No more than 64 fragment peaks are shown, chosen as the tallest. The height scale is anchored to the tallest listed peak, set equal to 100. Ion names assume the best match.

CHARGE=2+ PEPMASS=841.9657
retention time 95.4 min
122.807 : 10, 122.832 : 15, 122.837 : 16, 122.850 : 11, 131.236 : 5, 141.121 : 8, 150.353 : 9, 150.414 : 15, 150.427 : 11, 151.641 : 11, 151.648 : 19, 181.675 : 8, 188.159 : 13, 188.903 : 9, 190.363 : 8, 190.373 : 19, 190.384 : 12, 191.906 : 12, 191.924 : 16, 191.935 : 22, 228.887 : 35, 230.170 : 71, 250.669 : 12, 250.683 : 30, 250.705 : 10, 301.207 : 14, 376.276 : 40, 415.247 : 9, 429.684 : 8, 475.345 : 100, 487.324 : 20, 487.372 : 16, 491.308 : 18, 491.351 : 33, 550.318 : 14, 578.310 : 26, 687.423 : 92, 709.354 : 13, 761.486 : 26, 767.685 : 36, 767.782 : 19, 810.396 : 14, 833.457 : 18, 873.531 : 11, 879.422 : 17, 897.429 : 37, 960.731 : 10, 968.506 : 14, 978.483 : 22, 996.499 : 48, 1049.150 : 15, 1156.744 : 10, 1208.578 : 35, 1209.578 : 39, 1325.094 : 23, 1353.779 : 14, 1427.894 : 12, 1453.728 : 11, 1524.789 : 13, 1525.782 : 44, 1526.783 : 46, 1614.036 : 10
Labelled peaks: 376.276 -> y1+; 475.345 -> y2+; 687.423 -> y4+; 873.531 -> y6+; 301.207 -> b1+; 415.247 -> b3+; 578.310 -> b4+; 709.354 -> b5+; 810.396 -> b6+; 897.429 -> b7+; 996.499 -> b8+; 1208.578 -> b10+; 879.422 -> b7-H2O+; 978.483 -> b8-H2O+; 550.318 -> a4+; 968.506 -> a8+; 833.457 -> parent-NH3++; 230.170 -> tag ion; 1209.578 -> b10+ 13C
Shortlist:
1. [TMT6plex]-AGGYMTSVPDVK[TMT6plex], 99%
Mass error: +3.2 ppm
Share of listed intensity explained: 47%
Bonds covered: 9 of 11
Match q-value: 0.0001
Order taken from the database: P9-D10

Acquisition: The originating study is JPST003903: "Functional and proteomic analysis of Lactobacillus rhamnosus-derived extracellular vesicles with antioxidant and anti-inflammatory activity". In terms of species, the sample is from Lacticaseibacillus rhamnosus. Conditions of this sample: strain: BS-Pro-8 (KCTC 15876BP); material: bacterial vesicles (extracellular vesicles and cell-derived vesicles, pooled); method: TMT 6-plex, nano-LC C18, Orbitrap Exploris 480; tmt channels: extracellular vesicles and cell-derived vesicles. For digestion, trypsin was used. The experiment used HCD for fragmentation.